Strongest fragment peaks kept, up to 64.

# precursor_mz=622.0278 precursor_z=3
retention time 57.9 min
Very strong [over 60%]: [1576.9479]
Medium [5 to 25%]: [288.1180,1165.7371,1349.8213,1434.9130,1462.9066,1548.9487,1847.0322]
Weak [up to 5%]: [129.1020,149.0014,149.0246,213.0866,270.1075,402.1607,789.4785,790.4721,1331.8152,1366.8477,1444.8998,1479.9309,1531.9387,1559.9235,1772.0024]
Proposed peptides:
  LVDRTRIVIVPSLNPDG - 0.90
Mods: none | Theoretical neutral mass: 1863.0578 Da | Explained intensity: 88% | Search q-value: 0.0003 | Protein's organism: Bos taurus | Observed mass: 1863.062 Da
Annotation:
m/z 213.0866: internal PD
m/z 270.1075: y_3-H2O
m/z 288.1180: y_3
m/z 402.1607: y_4
m/z 1165.7371: b_10
m/z 1331.8152: b_12-H2O
m/z 1349.8213: b_12
m/z 1434.9130: a_13
m/z 1444.8998: b_13-H2O
m/z 1462.9066: b_13
m/z 1548.9487: a_14
m/z 1559.9235: b_14-NH3
m/z 1576.9479: b_14
m/z 1772.0024: b_16-NH3

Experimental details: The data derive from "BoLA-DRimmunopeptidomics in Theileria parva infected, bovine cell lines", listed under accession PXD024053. Source organism: Bos taurus. Immunopeptidomics of Theileria parva-infected bovine lymphocyte cell lines with defined BoLA genotypes, to identify parasite peptides presented by BoLA-I and BoLA-DR as candidate T-cell antigens. These runs hold BoLA-DR (ILA-21) eluted peptides from individual cell lines, split into pooled odd and even HPLC fractions. Proteolytic digestion was not part of the sample preparation.